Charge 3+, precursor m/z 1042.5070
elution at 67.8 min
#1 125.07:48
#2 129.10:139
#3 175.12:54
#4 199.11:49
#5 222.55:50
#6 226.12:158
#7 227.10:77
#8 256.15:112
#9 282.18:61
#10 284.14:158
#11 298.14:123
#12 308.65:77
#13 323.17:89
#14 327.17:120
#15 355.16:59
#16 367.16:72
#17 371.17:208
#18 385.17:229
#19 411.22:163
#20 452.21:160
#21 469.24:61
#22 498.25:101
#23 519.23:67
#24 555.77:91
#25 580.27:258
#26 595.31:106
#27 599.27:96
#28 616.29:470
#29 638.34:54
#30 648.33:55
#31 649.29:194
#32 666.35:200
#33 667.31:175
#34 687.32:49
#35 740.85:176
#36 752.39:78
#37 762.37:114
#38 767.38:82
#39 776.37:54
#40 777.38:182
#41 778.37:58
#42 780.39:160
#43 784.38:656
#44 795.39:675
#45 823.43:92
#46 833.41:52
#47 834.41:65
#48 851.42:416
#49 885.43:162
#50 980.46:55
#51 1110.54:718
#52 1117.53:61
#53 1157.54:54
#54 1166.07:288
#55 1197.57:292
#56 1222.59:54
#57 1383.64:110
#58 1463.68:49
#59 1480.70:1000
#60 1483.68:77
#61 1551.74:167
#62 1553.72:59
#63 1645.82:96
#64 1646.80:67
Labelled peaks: y1 +R (175.12), y4 +PC(+57.02)S (519.23), y5 +P (616.29), y5^2+ (308.65), y6 +A (687.32), y7 +P (784.38), y8 +T (885.43), y10 +PQ (1110.54), y10^2+ (555.77), y11 +S (1197.57), y12 +W (1383.64), y13 +P (1480.70), y13^2+ (740.85), y14 +A (1551.74), y14^2+ (776.37), y21^2+ (1166.07), b2 +PE (227.10), b3 +A (298.14), b4 +S (385.17), b6 +PL (595.31), b7 +A (666.35), b8 +E (795.39), b16 (1645.82), y13-17 (1463.68), y15-18 (1646.80), y21-17^2+ (1157.54), b4-18 (367.16), b7-18 (648.33), b8-18 (777.38), a2 (199.11), internal PQ (226.12), internal PW-28 (256.15), internal PLA (282.18), internal PW (284.14), internal PPQ (323.17), internal PQT (327.17), internal PQE (355.16), internal PWS (371.17), internal PLAE (411.22), internal EPPQ (452.21), internal PPQEQ (580.27), internal PPQEQS (667.31)
Top candidate: PEASPLAEPPQEQSLAPWSPQTPAPPC(+57.02)SR
Confidence in the match: very strong, 99%
Molecular formula: C137H209N37O45S; Calculated monoisotopic mass: 3124.4924 Da; Mass error: +2.2 ppm; Intensity explained: 79%; Bond coverage: 17 of 28; From protein: Serine beta-lactamase-like protein LACTB, mitochondrial (LACTB, P83111); Species: Homo sapiens; Order not shown by the fragments: P1-E2, P5-L6, P9-L15, P20-Q21, P26-S28

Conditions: Sample: Homo sapiens. Experimental condition: material: liver tissue; method: LC-MS/MS, Q Exactive HF. The fragmentation method was HCD.